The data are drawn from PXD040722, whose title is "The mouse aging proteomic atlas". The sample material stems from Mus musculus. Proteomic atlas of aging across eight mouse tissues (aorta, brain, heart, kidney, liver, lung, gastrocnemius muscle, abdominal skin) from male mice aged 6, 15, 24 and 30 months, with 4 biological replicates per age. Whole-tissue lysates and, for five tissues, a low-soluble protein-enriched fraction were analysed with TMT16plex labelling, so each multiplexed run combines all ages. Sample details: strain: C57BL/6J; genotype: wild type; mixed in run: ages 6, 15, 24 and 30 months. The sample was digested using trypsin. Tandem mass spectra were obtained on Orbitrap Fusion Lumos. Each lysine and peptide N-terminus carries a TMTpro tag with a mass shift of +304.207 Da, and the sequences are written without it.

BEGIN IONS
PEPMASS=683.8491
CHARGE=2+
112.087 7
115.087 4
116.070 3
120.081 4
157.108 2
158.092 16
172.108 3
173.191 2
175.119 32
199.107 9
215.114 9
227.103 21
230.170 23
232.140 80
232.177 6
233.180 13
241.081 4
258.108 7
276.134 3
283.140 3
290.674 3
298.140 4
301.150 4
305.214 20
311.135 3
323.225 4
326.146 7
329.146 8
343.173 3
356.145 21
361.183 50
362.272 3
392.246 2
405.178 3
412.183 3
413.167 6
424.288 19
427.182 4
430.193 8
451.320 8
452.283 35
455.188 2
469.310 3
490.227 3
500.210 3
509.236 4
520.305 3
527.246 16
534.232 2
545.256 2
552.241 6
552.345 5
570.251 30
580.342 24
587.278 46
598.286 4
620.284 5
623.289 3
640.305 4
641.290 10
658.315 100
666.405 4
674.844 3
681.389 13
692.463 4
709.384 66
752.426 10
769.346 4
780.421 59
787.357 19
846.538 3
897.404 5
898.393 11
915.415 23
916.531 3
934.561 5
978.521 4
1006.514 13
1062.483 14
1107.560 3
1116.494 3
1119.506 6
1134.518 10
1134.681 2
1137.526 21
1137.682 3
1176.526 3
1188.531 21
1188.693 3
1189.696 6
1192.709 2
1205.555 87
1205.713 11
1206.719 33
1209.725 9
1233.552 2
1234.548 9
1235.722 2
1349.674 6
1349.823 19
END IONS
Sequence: FQEAPEEGR
Confidence: 99%
Molecular formula: C53[13C]7H92N14[15N]2O20
Theoretical neutral mass: 1365.6849 Da
Mass error: -0.9 ppm
Explained intensity: 64%
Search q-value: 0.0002
Taxon: Mus musculus
Precursor neutral mass: 1365.684 Da
Residues whose order the peaks leave open: none
Peak identities: 175.119 [y1 +R]; 232.140 [y2 +G]; 361.183 [y3 +E]; 490.227 [y4 +E]; 587.278 [y5 +P]; 658.315 [y6 +A]; 787.357 [y7 +E]; 915.415 [y8 +Q]; 452.283 [b1 +F]; 580.342 [b2 +Q]; 709.384 [b3 +E]; 780.421 [b4 +A]; 1006.514 [b6 +PE]; 157.108 [y1-H2O]; 158.092 [y1-NH3]; 215.114 [y2-NH3]; 343.173 [y3-H2O]; 570.251 [y5-NH3]; 640.305 [y6-H2O]; 641.290 [y6-NH3]; 769.346 [y7-H2O]; 897.404 [y8-H2O]; 898.393 [y8-NH3]; 424.288 [a1]; 552.345 [a2]; 681.389 [a3]; 752.426 [a4]; 978.521 [a6]; 674.844 [p-H2O++]; 199.107 [internal PE-CO]; 227.103 [internal PE]; 258.108 [internal QE]; 298.140 [internal EAP]; 311.135 [internal QEA-H2O]; 329.146 [internal QEA]; 356.145 [internal PEE]; 413.167 [internal PEEG]; 427.182 [internal EAPE]; 112.087 [immonium R-NH3]; 120.081 [immonium F]; 305.214 [whole tag]